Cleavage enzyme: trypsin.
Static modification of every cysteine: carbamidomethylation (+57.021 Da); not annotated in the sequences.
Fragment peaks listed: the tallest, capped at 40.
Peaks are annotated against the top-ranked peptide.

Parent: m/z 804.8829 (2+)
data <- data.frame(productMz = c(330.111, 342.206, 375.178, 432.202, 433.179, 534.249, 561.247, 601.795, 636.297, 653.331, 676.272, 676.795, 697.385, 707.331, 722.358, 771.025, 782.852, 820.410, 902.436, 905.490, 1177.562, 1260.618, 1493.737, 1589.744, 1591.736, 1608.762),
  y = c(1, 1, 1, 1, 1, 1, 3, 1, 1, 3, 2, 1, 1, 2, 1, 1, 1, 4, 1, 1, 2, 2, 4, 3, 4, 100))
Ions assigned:
707.331 y6
820.410 y7 +I
1177.562 y10 +EDI
653.331 y11++ +K
1493.737 y13 +ST
432.202 b4
561.247 b5 +E
676.272 b6 +D
902.436 b8 +II
1608.762 precursor
Ranked matches:
  DSTKEDIINMMVGR (0.99)
Mass error: -8.4 ppm; Explained intensity: 83%; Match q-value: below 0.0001